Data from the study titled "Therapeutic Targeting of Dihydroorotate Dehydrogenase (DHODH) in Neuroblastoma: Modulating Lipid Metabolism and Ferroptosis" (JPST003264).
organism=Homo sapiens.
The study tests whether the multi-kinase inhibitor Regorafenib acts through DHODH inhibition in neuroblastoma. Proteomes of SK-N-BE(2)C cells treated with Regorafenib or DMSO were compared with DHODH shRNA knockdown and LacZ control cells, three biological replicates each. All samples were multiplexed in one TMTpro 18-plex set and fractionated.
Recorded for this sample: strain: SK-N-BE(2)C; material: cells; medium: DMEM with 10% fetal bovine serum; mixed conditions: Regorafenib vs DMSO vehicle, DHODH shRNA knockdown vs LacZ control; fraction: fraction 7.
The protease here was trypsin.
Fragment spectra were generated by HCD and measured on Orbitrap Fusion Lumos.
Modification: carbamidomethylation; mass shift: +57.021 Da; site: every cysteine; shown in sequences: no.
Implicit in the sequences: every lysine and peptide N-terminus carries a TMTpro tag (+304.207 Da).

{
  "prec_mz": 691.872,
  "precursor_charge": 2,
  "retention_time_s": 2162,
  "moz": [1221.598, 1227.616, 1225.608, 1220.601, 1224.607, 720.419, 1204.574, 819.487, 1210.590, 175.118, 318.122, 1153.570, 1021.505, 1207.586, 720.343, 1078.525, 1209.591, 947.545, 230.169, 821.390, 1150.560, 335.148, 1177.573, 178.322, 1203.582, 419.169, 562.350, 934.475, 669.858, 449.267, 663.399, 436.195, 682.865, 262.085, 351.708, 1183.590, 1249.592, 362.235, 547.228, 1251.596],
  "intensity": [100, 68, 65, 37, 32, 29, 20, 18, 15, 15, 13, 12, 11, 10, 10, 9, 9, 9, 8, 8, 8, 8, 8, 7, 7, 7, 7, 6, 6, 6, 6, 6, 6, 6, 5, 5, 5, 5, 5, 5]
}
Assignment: GSLTGVQTCR
Confidence: confident, 99%
Calculated monoisotopic mass: 1381.7308 Da | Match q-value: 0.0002 | Protein: Endosialin (CD248, Q9HCU0) | Protein positions: 745-754 | Organism: Homo sapiens | Measured neutral mass: 1381.729 Da
Annotation: 175.118 y1+, 318.122 y2-NH3+, 335.148 y2+, 362.235 b1+, 419.169 y3-NH3+, 436.195 y3+, 449.267 b2+, 547.228 y4-NH3+, 562.350 b3+, 663.399 b4+, 682.865 p-H2O++, 720.343 y6+, 720.419 b5+, 819.487 b6+, 821.390 y7+, 934.475 y8+, 947.545 b7+, 1021.505 y9+